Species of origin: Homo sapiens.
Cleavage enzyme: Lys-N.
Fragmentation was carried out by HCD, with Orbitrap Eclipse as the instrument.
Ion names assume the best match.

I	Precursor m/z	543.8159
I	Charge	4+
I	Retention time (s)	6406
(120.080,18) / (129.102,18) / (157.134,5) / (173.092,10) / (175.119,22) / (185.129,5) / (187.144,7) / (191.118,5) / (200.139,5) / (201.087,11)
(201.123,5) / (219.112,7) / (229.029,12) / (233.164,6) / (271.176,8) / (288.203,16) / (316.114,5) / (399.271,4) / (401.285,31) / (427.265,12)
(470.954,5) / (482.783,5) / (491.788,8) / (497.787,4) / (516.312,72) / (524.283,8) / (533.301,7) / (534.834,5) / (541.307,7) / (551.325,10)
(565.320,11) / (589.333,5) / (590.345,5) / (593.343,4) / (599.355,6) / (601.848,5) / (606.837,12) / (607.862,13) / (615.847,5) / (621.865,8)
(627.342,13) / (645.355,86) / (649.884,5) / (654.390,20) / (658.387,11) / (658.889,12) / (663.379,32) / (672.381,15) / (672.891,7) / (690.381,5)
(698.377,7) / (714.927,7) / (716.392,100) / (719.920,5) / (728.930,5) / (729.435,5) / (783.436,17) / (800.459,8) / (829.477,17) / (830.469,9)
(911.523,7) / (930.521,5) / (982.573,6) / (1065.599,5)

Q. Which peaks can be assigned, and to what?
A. 175.119 -> y1 +R, 288.203 -> y2 +L, 401.285 -> y3 +I, 516.312 -> y4 +D, 645.355 -> y5 +E, 716.392 -> y6 +A, 829.477 -> y7 +L, 930.521 -> y8 +T, 200.139 -> b2 +KA, 427.265 -> b4 +NI, 541.307 -> b5 +N, 654.390 -> b6 +I, 783.436 -> b7 +E, 911.523 -> b8 +K, 982.573 -> b9 +A, 491.788 -> b9^2+, 565.320 -> b10^2+ +F, 621.865 -> b11^2+ +L, 672.381 -> b12^2+ +T, 728.930 -> b13^2+ +L, 271.176 -> y2-17, 627.342 -> y5-18, 698.377 -> y6-18, 524.283 -> b5-17, 482.783 -> b9-18^2+, 663.379 -> b12-18^2+, 719.920 -> b13-18^2+, 399.271 -> a4, 157.134 -> internal LA-28, 173.092 -> internal AE-28, 185.129 -> internal LA, 191.118 -> internal AF-28, 201.087 -> internal AE, 219.112 -> internal AF, 316.114 -> internal AED, 120.080 -> immonium F, 729.435 -> b13^2+ isotope

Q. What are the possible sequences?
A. KANINIEKAFLTLAEDILR
How sure: very high, 99%
Runners-up: none in contention

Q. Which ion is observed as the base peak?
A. mz=716.392; ion=y6; description=the last 6 residues (AEDILR), charge 1+

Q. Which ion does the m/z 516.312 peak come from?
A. The identity of the m/z 516.312 peak is y4: the last 4 residues (DILR), charge 1+.

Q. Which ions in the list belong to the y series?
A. y1, y2, y3, y4, y5, y6, y7 and y8.

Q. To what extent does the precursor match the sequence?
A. The theoretical value, m/z 543.8151, yields a relative error of +1.4 ppm.